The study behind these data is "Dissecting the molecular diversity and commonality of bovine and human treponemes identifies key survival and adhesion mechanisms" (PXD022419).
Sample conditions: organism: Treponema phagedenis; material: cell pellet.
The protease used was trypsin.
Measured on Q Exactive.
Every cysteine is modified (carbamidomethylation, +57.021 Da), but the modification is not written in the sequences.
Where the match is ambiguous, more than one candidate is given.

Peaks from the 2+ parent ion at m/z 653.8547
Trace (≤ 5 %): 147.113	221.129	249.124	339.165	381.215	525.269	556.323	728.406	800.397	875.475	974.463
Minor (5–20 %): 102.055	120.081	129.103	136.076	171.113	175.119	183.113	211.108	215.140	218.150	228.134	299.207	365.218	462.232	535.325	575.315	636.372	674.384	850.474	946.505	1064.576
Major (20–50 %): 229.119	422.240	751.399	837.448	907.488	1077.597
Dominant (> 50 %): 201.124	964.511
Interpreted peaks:
- 102.055: a1
- 136.076: imm. Y
- 175.119: y1
- 215.140: a2
- 339.165: b4-H2O
- 462.232: y4
- 575.315: y5
- 674.384: y6
- 837.448: y7
- 1064.576: y10
Potential peptides:
  ELGGLYVIGTER, 99%
Formula: C58H95N15O19
Matched intensity: 17%
Neutral mass: 1305.695 Da
Order taken from the database: E1-L2, G3-L5, G9-E11
Probably mixed in: EVIGGVDTLGFAK, 2+, precursor 653.36. Ions: y1 147.113, y2 218.150, b2 229.119, y3 365.218, y4 422.240, y5 535.325, y6 636.372, y7 751.399, y9 907.488, y10 964.511, y11 1077.597